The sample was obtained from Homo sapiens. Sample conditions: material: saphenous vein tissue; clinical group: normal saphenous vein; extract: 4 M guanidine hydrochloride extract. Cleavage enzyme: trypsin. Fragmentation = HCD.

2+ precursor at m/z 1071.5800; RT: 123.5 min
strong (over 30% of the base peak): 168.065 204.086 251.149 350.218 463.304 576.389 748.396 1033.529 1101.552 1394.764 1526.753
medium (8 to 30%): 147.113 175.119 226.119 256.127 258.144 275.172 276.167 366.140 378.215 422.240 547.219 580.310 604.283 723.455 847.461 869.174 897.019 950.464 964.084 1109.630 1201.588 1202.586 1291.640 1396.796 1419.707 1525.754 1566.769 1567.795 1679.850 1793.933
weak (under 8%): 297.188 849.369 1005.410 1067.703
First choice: LHVLLFKEEGEVPASAFQK
Reliability: 0.99
Mods: none
Formula: C100H156N24O28
Mass error: -3.1 ppm
Cleavages seen: 13 of 18
From protein: Caveolae-associated protein 3 (CAVIN3, Q969G5)
Observed mass: 2141.145 Da
Order taken from the database: L1-H2, G10-E11, P13-A14, S15-A16
Peak identities: y7 = 748.40, b3 = 350.22, b2 = 251.15, b4 = 463.30, b12 = 1394.76, b5 = 576.39, y10 = 1033.53, b6 = 723.46, y12 = 1291.64, y13 = 1419.71, y3 = 422.24, y14 = 1566.77, y8 = 847.46, y15 = 1679.85, y2-NH3 = 258.14, b9 = 1109.63, y2 = 275.17, y1 = 147.11, y5 = 580.31, int(PAS) = 256.13